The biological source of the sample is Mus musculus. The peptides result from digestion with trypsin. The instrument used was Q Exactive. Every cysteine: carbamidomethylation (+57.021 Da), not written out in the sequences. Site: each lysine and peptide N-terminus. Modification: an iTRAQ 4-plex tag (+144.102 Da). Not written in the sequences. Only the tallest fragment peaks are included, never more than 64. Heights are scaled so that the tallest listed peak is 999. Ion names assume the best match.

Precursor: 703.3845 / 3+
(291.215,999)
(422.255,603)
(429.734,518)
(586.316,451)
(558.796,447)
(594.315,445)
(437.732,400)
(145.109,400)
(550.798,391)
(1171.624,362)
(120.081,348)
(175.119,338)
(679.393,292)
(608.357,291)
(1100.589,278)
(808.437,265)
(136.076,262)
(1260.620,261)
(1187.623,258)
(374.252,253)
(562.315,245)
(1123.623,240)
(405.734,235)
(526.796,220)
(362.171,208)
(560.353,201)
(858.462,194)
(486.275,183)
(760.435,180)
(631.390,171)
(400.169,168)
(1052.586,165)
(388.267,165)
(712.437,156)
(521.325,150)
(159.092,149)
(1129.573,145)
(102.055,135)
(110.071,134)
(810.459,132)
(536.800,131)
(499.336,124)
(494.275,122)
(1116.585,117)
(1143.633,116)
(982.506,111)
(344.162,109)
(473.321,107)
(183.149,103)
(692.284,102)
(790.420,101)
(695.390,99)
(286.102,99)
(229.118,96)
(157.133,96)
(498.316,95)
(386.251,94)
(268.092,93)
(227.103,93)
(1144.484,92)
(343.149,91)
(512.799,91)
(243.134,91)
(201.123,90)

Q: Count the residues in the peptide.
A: Peptide length = 16 residues.

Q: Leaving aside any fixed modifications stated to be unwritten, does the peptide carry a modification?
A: Reportable modification: yes; oxidation on M5.

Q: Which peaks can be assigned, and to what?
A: 291.22 [y1 +K] | 422.26 [y2 +M] | 521.33 [y3 +V] | 608.36 [y4 +S] | 679.39 [y5 +A] | 808.44 [y6 +E] | 437.73 [b6++] | 494.28 [b7++ +I] | 1116.59 [b8 +E] | 558.80 [b8++] | 1187.62 [b9 +A] | 594.32 [b9++] | 790.42 [y6-H2O] | 498.32 [b3-NH3] | 810.46 [b6-CH4SO] | 1052.59 [b8-CH4SO] | 1123.62 [b9-CH4SO] | 102.06 [imm. E] | 145.11 [cleaved tag]

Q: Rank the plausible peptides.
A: TIRPM[Oxidation]DIEAIEASVMK
Confidence: 99%

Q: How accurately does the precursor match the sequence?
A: The error is +2.6 ppm relative to the theoretical m/z of 703.3826.